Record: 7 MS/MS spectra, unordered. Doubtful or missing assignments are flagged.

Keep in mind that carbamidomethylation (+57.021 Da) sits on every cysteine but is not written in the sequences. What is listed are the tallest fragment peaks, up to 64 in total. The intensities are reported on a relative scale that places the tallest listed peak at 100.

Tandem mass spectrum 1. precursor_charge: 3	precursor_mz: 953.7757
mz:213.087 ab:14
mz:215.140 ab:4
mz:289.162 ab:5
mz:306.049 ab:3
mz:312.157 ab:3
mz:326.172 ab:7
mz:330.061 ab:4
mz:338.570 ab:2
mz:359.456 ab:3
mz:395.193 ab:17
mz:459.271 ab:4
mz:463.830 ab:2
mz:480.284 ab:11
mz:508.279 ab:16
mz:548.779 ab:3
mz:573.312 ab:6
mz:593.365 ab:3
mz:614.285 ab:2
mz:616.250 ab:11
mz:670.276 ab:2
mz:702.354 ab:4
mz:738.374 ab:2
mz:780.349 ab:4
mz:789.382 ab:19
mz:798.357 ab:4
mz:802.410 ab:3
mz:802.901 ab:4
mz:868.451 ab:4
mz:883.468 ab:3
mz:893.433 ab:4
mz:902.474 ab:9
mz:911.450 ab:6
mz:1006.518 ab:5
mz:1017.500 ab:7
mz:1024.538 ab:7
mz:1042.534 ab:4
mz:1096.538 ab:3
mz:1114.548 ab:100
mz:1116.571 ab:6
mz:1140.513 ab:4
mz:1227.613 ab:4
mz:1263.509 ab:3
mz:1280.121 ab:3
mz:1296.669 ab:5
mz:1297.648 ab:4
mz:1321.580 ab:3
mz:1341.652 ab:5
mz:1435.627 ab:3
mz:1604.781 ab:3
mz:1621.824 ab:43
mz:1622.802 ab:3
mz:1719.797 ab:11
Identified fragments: 1114.548 y11, 1621.824 y16-H3PO4, 789.382 y8, 395.193 y8^2+, 213.087 int PD, 1719.797 y16, 902.474 y9, 326.172 int LPD, 1017.500 y10, 573.312 y6, 1296.669 y13-H3PO4, 289.162 y3, 702.354 y7, 1140.513 b10, 1227.613 y12, 1042.534 b10-H3PO4, 215.140 a2, 459.271 y5, 548.779 y11-H2O^2+, 1096.538 y11-H2O, 312.157 b3-H3PO4
Likeliest peptide: EIS[Phospho]STSQTLLPDLS[Phospho]LPDLSENGLGGR
Confidence: less likely
Competing matches: EISS[Phospho]TSQTLLPDLS[Phospho]LPDLSENGLGGR (less likely); EISSTS[Phospho]QTLLPDLS[Phospho]LPDLSENGLGGR (less likely); EISST[Phospho]SQTLLPDLS[Phospho]LPDLSENGLGGR (less likely)
Localization is not certain.

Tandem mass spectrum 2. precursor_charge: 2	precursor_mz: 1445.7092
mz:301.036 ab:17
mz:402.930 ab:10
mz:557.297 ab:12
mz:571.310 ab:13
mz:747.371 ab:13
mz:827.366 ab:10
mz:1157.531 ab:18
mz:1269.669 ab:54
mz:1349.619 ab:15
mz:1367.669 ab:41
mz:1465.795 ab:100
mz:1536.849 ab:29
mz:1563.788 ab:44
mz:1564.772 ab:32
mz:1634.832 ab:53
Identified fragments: 1465.795 y14-H3PO4, 1269.669 y12-H3PO4, 1634.832 y15, 1563.788 y14, 1367.669 y12, 1536.849 y15-H3PO4, 1157.531 b11, 571.310 b6, 747.371 y7-H3PO4
Likeliest peptide: LSDALAVEDDQVAPVPLNVVETSSS[Phospho]VR
Confidence: less likely
Competing matches: LSDALAVEDDQVAPVPLNVVETSS[Phospho]SVR (less likely); LSDALAVEDDQVAPVPLNVVETS[Phospho]SSVR (less likely); LSDALAVEDDQVAPVPLNVVET[Phospho]SSSVR (less likely)
Localization is not certain.

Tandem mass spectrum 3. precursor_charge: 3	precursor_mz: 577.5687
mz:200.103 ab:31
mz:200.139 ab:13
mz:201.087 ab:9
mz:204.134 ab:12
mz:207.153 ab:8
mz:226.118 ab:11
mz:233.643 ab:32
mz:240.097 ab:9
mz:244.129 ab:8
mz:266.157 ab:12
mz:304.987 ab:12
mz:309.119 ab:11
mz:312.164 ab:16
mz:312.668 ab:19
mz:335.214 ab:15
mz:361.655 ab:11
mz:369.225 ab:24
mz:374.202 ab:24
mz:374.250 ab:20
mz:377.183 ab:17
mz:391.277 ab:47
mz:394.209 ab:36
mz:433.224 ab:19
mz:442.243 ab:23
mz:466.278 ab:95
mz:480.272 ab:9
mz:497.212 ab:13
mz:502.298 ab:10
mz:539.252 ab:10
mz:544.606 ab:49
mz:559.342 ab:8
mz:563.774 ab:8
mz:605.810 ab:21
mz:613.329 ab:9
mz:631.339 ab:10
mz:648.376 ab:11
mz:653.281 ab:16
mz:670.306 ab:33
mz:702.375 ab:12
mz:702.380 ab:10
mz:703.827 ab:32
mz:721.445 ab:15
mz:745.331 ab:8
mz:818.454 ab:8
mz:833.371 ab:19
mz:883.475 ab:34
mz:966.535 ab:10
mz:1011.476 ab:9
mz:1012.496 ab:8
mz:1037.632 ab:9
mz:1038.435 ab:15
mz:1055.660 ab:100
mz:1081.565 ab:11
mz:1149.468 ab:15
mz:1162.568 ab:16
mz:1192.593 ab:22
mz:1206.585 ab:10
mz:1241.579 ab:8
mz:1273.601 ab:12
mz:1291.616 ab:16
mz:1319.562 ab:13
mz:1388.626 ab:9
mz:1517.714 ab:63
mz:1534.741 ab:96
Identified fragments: 670.306 b6-H3PO4, 374.202 y4-H3PO4, 433.224 y8-H3PO4^2+, 833.371 b7-H3PO4, 204.134 y2, 226.118 b2-H2O, 502.298 y5-H3PO4, 631.339 y6-H3PO4, 702.380 y7-H3PO4, 244.129 b2
Likeliest peptide: KDELS[Phospho]DYAEKS[Phospho]TGK
Confidence: about even
Competing matches: KDELS[Phospho]DYAEKST[Phospho]GK (less likely)
Localization is not certain.
Protein match: Transcriptional regulator ATRX (ATRX, P46100) | Protein's organism: Homo sapiens

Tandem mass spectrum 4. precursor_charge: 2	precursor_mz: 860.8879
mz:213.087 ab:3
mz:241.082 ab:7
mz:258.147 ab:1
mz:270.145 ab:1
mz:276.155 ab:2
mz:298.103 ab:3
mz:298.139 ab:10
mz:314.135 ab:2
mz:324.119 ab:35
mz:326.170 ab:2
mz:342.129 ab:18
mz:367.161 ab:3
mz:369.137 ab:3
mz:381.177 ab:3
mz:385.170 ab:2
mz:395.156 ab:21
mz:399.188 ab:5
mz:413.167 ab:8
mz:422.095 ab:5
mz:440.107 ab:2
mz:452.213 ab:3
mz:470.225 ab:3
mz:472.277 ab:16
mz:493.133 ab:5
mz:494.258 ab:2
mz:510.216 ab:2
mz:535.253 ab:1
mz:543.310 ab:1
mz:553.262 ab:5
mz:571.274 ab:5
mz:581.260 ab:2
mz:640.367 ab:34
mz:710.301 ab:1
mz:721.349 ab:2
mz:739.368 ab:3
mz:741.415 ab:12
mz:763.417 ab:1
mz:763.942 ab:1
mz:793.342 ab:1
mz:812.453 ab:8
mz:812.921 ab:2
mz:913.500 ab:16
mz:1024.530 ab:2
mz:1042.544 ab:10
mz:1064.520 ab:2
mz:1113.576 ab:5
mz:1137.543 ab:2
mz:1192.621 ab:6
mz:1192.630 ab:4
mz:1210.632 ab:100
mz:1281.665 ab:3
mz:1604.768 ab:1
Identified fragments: 1210.632 y12, 640.367 y6, 342.129 b3-H3PO4, 913.500 y9, 472.277 y4, 741.415 y7, 1042.544 y10, 298.139 int PAE, 812.453 y8, 413.167 b4-H3PO4, 241.082 b2-H3PO4, 1192.621 y12-H2O, 422.095 b3-H2O, 399.188 int ETAP, 571.274 int PAETAT, 493.133 b4-H2O, 1113.576 y11, 1281.665 y13, 470.225 int PAETA, 510.216 b5-H3PO4, 276.155 y2, 494.258 int PAPVE, 1024.530 y10-H2O, 581.260 b6-H3PO4, 440.107 b3, 326.170 int PVE, 258.147 y2-H2O, 270.145 int TAP, 543.310 y5, 710.301 b7-H3PO4
Likeliest peptide: [Acetyl]-S[Phospho]ETAPAETATPAPVEK
Confidence: almost certain
Competing matches: -
Mods: acetylation on the N-terminus and phosphorylation on S1 | Formula: C70H114N17O31P | Cleavages seen: 11 of 15 | Protein match: Histone H1.5 (H1-5, P16401) | Protein's organism: Homo sapiens

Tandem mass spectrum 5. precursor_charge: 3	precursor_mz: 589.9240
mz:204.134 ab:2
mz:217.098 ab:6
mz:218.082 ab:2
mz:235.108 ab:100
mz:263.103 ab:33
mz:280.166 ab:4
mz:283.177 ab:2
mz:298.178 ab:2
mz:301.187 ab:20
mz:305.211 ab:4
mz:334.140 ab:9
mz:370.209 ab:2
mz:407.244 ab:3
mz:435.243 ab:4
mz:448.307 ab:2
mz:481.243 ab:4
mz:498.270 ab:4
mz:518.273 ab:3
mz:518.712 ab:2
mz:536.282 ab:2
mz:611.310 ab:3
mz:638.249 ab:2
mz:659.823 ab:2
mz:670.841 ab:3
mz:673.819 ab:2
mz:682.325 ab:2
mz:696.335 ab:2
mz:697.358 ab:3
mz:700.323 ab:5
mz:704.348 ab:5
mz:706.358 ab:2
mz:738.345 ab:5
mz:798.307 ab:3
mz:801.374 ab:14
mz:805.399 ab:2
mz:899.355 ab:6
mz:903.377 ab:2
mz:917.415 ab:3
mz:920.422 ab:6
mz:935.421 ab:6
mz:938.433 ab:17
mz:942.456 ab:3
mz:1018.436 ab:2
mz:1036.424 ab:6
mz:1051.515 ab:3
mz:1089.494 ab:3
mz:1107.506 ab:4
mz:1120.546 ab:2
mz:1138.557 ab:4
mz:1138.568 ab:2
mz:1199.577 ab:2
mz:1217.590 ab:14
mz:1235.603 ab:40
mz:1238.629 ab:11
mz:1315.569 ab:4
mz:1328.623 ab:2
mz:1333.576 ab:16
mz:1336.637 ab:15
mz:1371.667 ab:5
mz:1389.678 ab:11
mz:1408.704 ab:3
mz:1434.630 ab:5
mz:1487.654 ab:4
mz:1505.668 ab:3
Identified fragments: 235.108 a2, 1235.603 y12-H3PO4, 263.103 b2, 301.187 y3, 938.433 y9-H3PO4, 1333.576 y12, 1336.637 y13-H3PO4, 801.374 y8-H3PO4, 334.140 b3, 899.355 y8, 1036.424 y9, 700.323 y7-H3PO4, 1434.630 y13, 704.348 y14-H3PO4^2+, 1487.654 y14-H2O, 1138.557 y11-H3PO4, 280.166 int PSL-H2O, 498.270 y5-H3PO4, 1315.569 y12-H2O, 1051.515 y10-H3PO4, 1505.668 y14, 798.307 y7, 298.178 int PSL, 204.134 y2, 518.712 y9^2+, 536.282 int PSLHT, 370.209 y4-H3PO4, 283.177 y3-H2O
Likeliest peptide: DFATPSLHTSDQS[Phospho]PGK
Confidence: highly likely
Competing matches: DFATPSLHTS[Phospho]DQSPGK (less likely)
Localization is not certain.
Mods: phosphorylation on S13 | Formula: C72H111N20O30P | Cleavages seen: 8 of 15 | Protein match: E3 ubiquitin-protein ligase RNF213 (RNF213, Q63HN8) | Protein's organism: Homo sapiens

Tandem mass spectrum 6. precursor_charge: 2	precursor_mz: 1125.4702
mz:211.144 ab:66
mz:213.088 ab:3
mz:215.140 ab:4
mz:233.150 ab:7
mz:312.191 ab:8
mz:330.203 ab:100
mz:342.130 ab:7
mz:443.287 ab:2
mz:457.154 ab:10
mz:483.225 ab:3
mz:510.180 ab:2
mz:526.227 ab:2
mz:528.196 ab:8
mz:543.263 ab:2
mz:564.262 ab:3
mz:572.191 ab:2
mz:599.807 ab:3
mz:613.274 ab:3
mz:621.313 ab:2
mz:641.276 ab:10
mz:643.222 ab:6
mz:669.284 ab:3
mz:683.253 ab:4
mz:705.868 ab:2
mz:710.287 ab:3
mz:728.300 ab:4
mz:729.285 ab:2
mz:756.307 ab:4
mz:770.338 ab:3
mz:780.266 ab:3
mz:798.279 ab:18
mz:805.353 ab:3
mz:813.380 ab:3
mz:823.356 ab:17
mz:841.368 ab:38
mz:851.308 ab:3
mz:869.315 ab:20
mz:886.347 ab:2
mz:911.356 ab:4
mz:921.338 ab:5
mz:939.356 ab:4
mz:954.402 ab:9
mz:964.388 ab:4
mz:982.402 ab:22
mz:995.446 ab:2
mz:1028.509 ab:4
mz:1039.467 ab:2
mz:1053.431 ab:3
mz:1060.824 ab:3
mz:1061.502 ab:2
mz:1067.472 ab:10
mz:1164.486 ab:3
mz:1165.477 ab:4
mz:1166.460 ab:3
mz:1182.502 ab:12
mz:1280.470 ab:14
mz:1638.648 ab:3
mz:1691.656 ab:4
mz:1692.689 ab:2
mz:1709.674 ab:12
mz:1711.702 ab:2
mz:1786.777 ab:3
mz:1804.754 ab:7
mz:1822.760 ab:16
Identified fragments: 330.203 y3, 211.144 int LP, 841.368 b10-H3PO4, 1822.760 b19-H3PO4, 1280.470 b13, 1182.502 b13-H3PO4, 1709.674 b18-H3PO4, 1067.472 b12-H3PO4, 457.154 int EDPD, 641.276 int PDEDAI, 528.196 int PDEDA, 312.191 y3-H2O, 233.150 y2, 342.130 int PED, 921.338 b10-H2O, 939.356 b10, 683.253 int PEDPDE, 215.140 y2-H2O, 911.356 a10, 1638.648 b17-H3PO4, 213.088 int DP, 526.227 b7-H2O, 443.287 y4
Likeliest peptide: ATGEGGAS[Phospho]DLPEDPDEDAIPIT
Confidence: highly likely
Competing matches: -
Mods: phosphorylation on S8 | Formula: C90H141N22O43P | Cleavages seen: 5 of 21 | Protein match: E3 ubiquitin-protein ligase RNF113A (RNF113A, O15541) | Protein's organism: Homo sapiens

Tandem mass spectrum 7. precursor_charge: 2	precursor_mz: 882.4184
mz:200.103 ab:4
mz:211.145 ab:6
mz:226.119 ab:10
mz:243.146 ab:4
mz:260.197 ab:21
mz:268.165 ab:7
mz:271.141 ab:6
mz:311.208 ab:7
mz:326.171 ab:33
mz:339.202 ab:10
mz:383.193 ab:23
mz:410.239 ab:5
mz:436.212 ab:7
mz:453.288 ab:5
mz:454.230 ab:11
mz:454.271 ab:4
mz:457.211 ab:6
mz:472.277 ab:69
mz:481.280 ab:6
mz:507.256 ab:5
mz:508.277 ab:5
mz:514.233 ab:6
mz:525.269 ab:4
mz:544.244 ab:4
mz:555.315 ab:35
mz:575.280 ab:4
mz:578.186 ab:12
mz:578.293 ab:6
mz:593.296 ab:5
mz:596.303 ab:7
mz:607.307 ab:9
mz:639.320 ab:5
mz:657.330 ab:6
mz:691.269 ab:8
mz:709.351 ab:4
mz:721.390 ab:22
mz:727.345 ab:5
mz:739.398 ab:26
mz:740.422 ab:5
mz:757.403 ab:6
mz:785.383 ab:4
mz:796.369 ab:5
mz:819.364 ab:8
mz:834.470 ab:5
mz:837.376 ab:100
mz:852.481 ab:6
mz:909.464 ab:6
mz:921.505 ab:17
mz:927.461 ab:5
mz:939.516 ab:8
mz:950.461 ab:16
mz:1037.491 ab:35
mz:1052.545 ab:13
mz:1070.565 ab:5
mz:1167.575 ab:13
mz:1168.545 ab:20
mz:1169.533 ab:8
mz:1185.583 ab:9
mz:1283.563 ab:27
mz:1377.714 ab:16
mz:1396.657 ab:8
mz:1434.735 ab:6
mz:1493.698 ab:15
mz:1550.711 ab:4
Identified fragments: 837.376 y7, 472.277 y4, 555.315 y5-H3PO4, 1037.491 y9, 326.171 int PLD, 1283.563 y11, 739.398 y7-H3PO4, 383.193 int GPLD, 260.197 y2, 950.461 y8, 1493.698 y13, 578.186 int PST[Phospho]PD, 226.119 int AGP, 339.202 int AGPL, 1185.583 y11-H3PO4, 939.516 y9-H3PO4, 819.364 y7-H2O, 691.269 int PST[Phospho]PDI, 268.165 int GPL, 596.303 b7, 852.481 y8-H3PO4, 657.330 int PLDMSL, 457.211 int PLDM, 211.145 int PL, 271.141 b4, 481.280 b6, 578.293 b7-H2O, 727.345 b8, 796.369 b9-H2O, 927.461 b10, 593.296 y11-H3PO4^2+, 1070.565 y10-H3PO4, 454.271 y4-H2O, 1550.711 y14, 544.244 int PLDMS, 243.146 a4, 200.103 int AAG
Likeliest peptide: AAAGPLDMSLPST[Phospho]PDIK
Confidence: highly likely
Competing matches: -
Mods: phosphorylation on T13 | Formula: C73H123N18O28PS | Cleavages seen: 9 of 16 | Protein match: Cyclic AMP-dependent transcription factor ATF-7 (ATF7, P17544) | Protein's organism: Homo sapiens

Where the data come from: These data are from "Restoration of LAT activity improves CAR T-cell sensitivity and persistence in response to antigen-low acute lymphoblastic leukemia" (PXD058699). Biological source: Homo sapiens. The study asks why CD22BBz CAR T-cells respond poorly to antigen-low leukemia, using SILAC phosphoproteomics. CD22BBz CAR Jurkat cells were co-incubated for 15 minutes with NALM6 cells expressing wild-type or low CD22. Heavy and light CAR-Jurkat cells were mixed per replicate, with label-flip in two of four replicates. Enzymatic digestion was performed using trypsin. Mass spectrometer: Q Exactive HF-X. Processing: isotope clusters collapsed and converted to charge 1; other peaks left as measured.